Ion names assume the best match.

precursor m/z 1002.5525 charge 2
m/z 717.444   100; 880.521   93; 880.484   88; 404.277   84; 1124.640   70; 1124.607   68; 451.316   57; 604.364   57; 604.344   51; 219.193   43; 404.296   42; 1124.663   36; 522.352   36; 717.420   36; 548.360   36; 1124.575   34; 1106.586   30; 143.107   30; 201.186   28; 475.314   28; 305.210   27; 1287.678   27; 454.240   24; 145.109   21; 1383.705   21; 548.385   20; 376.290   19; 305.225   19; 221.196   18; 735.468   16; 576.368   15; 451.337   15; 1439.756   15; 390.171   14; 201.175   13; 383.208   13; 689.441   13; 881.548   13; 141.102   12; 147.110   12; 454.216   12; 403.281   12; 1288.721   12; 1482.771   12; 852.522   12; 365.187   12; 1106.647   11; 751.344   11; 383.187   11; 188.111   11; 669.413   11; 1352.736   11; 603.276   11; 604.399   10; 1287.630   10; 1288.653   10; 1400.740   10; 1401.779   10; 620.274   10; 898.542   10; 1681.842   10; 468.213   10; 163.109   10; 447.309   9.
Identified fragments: [(717.44, "b4"), (880.52, "b5"), (404.28, "b1"), (1124.64, "y7"), (451.32, "y1"), (604.36, "b3"), (522.35, "y2"), (1106.59, "b7"), (475.31, "b2"), (305.21, "tag ion"), (1287.68, "y8"), (1383.71, "b9"), (376.29, "a1"), (735.47, "y4"), (576.37, "a3"), (390.17, "internal YPE"), (689.44, "a4"), (1482.77, "b10"), (603.28, "internal PEYNV"), (604.40, "y3-NH3"), (1400.74, "y9"), (898.54, "y5"), (447.31, "a2")]
Best match: (itraq8)-VAELYPEYNVAK(itraq8)
ID confidence: high
Chemical formula: C79[13C]14H146N20[15N]2O26
Calculated monoisotopic mass: 2003.1189 Da
Error: -14.2 ppm
Bonds covered: 10 of 11
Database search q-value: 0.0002
Precursor neutral mass: 2003.090 Da
Residues the ladder does not order: P6-E7

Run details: Origin (species): Arachis hypogaea. Sample details: run type: fraction series; material: shell; extract: high-pH reversed-phase peptide fraction; itraq channels: mixed treatment conditions. Peptides were produced with trypsin as the protease. Instrument | TripleTOF 5600.